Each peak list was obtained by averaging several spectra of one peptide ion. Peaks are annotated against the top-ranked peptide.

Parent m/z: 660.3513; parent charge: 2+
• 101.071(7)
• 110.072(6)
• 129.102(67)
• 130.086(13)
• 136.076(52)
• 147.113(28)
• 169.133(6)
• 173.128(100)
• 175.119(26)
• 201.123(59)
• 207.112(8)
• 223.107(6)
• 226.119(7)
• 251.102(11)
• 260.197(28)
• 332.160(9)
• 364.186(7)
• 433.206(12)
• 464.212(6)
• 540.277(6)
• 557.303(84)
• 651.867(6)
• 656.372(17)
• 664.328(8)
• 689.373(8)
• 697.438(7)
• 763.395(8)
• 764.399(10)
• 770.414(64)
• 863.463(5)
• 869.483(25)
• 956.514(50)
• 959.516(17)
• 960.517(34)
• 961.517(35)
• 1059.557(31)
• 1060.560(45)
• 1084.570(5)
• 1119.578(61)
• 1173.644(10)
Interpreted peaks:
y1 175.119
y5 557.303
y6 656.372
y7 770.414
y8 869.483
y9 956.514
y10 1119.578
b2 201.123
b3 364.186
b6 664.328
b7 763.395
b9 959.516
y5-NH3 540.277
b4-H2O 433.206
a2 173.128
int(YS-CO) 223.107
int(YS) 251.102
int(YSVN) 464.212
Y immonium 136.076
Proposed peptides:
1. TVYSVNVPVADR | secure
Elemental formula: C58H94N16O19
Calculated mass: 1318.6881 Da

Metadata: The origin of the sample is Escherichia coli. The fragmentation method was HCD.